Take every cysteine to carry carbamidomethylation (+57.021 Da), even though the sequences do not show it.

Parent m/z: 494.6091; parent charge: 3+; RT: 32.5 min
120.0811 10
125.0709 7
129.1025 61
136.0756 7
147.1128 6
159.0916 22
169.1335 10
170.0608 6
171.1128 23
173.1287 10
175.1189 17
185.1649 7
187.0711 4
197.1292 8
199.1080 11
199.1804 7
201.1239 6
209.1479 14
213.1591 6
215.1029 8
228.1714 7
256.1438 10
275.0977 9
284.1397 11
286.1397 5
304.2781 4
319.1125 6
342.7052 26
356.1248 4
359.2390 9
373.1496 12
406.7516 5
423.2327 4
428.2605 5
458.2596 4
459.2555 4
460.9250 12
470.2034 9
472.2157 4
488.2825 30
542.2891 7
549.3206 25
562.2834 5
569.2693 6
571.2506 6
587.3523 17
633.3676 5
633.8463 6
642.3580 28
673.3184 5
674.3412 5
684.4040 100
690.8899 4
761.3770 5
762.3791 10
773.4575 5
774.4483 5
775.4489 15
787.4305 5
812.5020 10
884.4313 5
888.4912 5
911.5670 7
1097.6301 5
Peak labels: immonium W = 159.0916, internal-PV-CO = 169.1335, a2+ = 171.1128, y1+ = 175.1189, internal-GE = 187.0711, internal-PV = 197.1292, b2+ = 199.1080, internal-VK = 228.1714, internal-PW-CO = 256.1438, internal-PW = 284.1397, internal-GEV = 286.1397, y6++ = 342.7052, y3+ = 359.2390, internal-WGE = 373.1496, y7++ = 406.7516, y12+++ = 460.9250, internal-PWGE = 470.2034, internal-WGEV = 472.2157, y4+ = 488.2825, y10++ = 549.3206, internal-PWGEV = 569.2693, b5+ = 571.2506, y5+ = 587.3523, y11-NH3++ = 633.8463, y11++ = 642.3580, y6+ = 684.4040, y12++ = 690.8899, y7+ = 812.5020, y8+ = 911.5670, y10+ = 1097.6301
Putative peptide: TPWGEVKPVEAIR
Reliability: 99%
Formula: C68H108N18O19; Calculated mass: 1480.8038 Da; Explained intensity: 62%; Bond coverage: 10 of 12; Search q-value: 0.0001; Measured neutral mass: 1480.805 Da

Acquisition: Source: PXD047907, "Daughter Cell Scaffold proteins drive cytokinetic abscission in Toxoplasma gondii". Sample organism: Toxoplasma gondii GT1. Sample conditions: material: tachyzoites. Cleaved with trypsin. The instrument in this experiment was Q Exactive.